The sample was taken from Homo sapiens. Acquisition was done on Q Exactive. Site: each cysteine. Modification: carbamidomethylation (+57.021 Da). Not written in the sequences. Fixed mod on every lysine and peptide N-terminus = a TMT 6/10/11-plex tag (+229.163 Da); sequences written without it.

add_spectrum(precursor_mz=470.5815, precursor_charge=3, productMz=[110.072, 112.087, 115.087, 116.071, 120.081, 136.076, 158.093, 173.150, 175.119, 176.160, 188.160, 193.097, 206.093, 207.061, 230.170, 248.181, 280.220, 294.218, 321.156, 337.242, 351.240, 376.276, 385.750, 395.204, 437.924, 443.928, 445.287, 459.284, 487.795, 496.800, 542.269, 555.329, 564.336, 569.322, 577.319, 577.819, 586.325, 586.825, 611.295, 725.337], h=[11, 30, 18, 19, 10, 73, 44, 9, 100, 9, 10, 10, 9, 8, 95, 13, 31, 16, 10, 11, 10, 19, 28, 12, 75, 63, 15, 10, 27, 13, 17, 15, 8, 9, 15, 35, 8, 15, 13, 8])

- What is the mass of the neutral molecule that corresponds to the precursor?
  1408.723 Da, the result of (m/z minus 1.00728) times 3.

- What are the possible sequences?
  KNS[Phospho]FGYR (prob. 0.99)

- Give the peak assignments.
    175.12 y1
  230.17 whole tag
  437.92 precursor-H3PO4³⁺
  136.08 immonium Y
  158.09 y1-NH3
  112.09 immonium R-NH3
  385.75 b3-H3PO4²⁺
  487.80 b5-H3PO4²⁺
  542.27 y4
  294.22 b1²⁺
  611.30 y5-H3PO4
  395.20 y3
  459.28 b4-H3PO4²⁺
  120.08 immonium F
  321.16 y2-NH3
  351.24 b2²⁺
  569.32 b6-H3PO4²⁺
  725.34 y6-H3PO4

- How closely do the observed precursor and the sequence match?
  Calculated m/z: 470.5829; error: -3.1 ppm.

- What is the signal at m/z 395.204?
  The peak at m/z 395.204 comes from y3, that is, the last 3 residues (GYR), charge 1+.

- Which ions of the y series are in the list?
  y1, y3 and y4.

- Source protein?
  La-related protein 4B (LARP4B, Q92615), residues 496 to 502.